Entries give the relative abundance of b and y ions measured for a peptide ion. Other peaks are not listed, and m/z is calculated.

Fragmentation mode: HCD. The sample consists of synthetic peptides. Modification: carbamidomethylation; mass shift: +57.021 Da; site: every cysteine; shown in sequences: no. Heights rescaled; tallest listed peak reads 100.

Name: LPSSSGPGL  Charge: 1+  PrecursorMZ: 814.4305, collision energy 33
```text
132.102,1 [y1]
189.123,3 [y2]
211.144,20 [b2]
286.176,100 [y3]
298.176,14 [b3]
343.198,44 [y4]
385.208,11 [b4]
430.230,13 [y5]
472.240,11 [b5]
517.262,12 [y6]
529.262,17 [b6]
604.294,5 [y7]
626.314,1 [b7]
683.336,15 [b8]
701.346,55 [y8]
```

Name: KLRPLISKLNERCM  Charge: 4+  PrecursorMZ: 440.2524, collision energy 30
```text
150.058,6 [y1]
242.186,1 [b2]
310.089,2 [y2]
398.287,1 [b3]
404.774,2 [b7++]
411.683,2 [y6++]
454.241,2 [y11+++]
466.190,5 [y3]
468.821,2 [b8++]
475.731,2 [y7++]
506.274,14 [y12+++]
519.247,10 [y8++]
525.363,1 [b9++]
543.969,100 [y13+++]
575.789,6 [y9++]
595.233,9 [y4]
632.331,2 [y10++]
680.857,3 [y11++]
709.276,16 [y5]
808.540,3 [b7]
822.360,6 [y6]
```

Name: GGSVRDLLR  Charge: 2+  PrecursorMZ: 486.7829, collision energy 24
```text
175.119,80 [y1]
288.203,4 [y2]
401.287,100 [y3]
457.252,5 [b5]
516.314,13 [y4]
572.279,99 [b6]
685.363,16 [b7]
798.447,94 [b8]
```

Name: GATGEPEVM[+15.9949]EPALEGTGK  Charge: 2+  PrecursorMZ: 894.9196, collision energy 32
```text
129.066,2 [b2]
147.113,3 [y1]
204.134,9 [y2]
230.114,10 [b3]
287.135,7 [b4]
305.182,5 [y3]
362.203,22 [y4]
416.178,12 [b5]
491.246,16 [y5]
513.230,1 [b6]
524.753,1 [y10++]
574.287,5 [y11++]
604.330,9 [y6]
638.808,1 [y12++]
642.273,3 [b7]
675.367,3 [y7]
687.334,100 [y13++]
741.341,4 [b8]
751.856,1 [y14++]
772.420,60 [y8]
888.377,1 [b9]
901.463,16 [y9]
1017.419,1 [b10]
1048.498,22 [y10]
1147.566,14 [y11]
1185.509,1 [b12]
1276.609,5 [y12]
1373.662,41 [y13]
1502.704,1 [y14]
1559.726,1 [y15]
```